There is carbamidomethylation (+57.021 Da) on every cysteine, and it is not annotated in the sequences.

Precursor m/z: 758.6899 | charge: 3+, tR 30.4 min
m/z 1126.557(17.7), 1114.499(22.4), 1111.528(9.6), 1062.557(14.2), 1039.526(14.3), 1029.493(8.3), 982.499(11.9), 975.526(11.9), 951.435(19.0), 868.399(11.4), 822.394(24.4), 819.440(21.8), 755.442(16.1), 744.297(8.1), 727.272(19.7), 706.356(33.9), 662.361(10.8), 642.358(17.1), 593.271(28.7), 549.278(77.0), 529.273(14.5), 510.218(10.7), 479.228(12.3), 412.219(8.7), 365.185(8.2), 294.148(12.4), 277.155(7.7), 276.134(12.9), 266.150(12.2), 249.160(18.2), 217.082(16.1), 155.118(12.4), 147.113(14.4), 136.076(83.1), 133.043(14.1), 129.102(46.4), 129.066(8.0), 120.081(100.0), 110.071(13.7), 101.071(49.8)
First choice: TDFESHTTLKYECLPGYGR (fairly confident)
Mods: only the fixed ones
Chemical formula: C100H148N26O33S
Precursor mass error: +2.5 ppm
Intensity explained: 44%
Precursor neutral mass: 2273.048 Da
Identified fragments: 549.278 is y5, 662.361 is y6, 822.394 is y7, 951.435 is y8, 1114.499 is y9, 1029.493 is y17++, 217.082 is b2, 110.071 is H immonium, 120.081 is F immonium, 133.043 is C(cam) immonium, 136.076 is Y immonium

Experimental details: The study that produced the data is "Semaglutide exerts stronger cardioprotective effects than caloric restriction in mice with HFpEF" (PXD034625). In terms of species, the sample is from Mus musculus. Conditions of this sample: material: blood plasma. Protease: trypsin. Acquired with HCD fragmentation.